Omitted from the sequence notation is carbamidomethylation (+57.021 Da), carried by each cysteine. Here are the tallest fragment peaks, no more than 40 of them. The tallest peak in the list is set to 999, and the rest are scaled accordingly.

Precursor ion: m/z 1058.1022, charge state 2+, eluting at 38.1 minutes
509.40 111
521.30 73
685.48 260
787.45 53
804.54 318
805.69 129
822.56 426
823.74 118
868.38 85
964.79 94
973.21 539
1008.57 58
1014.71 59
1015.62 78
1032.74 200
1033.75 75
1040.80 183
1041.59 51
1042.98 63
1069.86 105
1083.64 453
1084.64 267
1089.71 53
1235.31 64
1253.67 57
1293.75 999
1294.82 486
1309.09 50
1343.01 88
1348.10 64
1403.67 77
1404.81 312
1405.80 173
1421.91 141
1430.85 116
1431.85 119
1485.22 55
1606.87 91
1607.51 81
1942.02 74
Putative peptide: LGPLQGKQPIGPEDVLGLQR
Estimated confidence: high
Other contenders: none
PTMs: none
Molecular formula: C94H159N27O28
Calculated mass: 2114.1848 Da
Error: +2.4 ppm
Matched intensity: 76%
Bonds covered: 8 of 19
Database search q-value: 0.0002
Protein match: Protein unc-119 homolog A (Unc119, Q62885)
Protein positions: 51-70
Taxon: Rattus norvegicus
Residues whose order the peaks leave open: L1-G2, P3-L4, G6-K7, P9-I10, P12-D14, V15-R20
Ion assignments: y12+ at 1293.75; y18++ at 973.21; y12+ isotope at 1294.82; y10+ at 1083.64; b8+ at 822.56; y13-NH3+ at 1404.81; y10+ isotope at 1084.64; y6+ at 685.48; b10+ at 1032.74; y13-NH3+ isotope at 1405.80; y13+ at 1421.91; b14+ isotope at 1431.85; b8+ isotope at 823.74; b14+ at 1430.85; b5+ at 509.40; y15+ at 1606.87; y16++ at 868.38; b10-NH3+ at 1015.62; b10+ isotope at 1033.75; b10-H2O+ at 1014.71; y9-H2O+ at 1008.57; b11+ at 1089.71

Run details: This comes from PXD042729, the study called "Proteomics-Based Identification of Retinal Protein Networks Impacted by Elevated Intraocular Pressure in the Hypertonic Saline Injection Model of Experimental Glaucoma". Species: Rattus norvegicus. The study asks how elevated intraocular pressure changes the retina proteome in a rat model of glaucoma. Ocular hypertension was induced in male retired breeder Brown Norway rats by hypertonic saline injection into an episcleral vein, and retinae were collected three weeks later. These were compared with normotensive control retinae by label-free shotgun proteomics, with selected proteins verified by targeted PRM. Sample details: strain: Brown Norway; material: retina; health: ocular hypertension; treatment: hypertonic saline episcleral vein injection; time: 3 weeks after ocular hypertension. Proteolysis: trypsin. Acquired on LTQ Orbitrap Velos. Fragment tolerance: 0.5 m/z.